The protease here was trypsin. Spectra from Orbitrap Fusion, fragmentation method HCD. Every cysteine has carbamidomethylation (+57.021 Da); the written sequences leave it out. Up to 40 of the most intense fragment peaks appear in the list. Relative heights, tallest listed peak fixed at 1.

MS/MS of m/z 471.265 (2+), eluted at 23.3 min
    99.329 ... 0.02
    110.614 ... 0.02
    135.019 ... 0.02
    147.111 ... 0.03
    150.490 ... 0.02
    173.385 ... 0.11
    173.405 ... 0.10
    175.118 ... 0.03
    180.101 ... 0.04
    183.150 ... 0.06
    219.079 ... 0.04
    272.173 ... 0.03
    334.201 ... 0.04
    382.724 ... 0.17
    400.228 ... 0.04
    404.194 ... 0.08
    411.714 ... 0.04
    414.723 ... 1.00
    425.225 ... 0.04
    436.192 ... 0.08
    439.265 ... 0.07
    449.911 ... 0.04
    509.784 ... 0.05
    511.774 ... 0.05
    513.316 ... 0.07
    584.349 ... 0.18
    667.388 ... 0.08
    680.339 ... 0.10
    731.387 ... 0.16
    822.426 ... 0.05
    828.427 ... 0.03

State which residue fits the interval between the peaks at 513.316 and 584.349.
A residue mass of 71.037, that of alanine (A), matches the observed gap of 71.033.

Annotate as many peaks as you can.
y1 (175.118); y2 (272.173); y3 (400.228); y4 (513.316); y5 (584.349); y6 (731.387); y7 (828.427); y7++ (414.723); y6-CH4SO (667.388); y7-CH4SO++ (382.724); a2 (183.150); precursor-CH4SO++ (439.265); int(M[+15.9949]A) (219.079)

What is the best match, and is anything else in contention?
LPM[+15.9949]AIQPR (99%)

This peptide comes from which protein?
Uncharacterized protein (FEAC_14270, A0A0D8FU33), residues 99 to 106.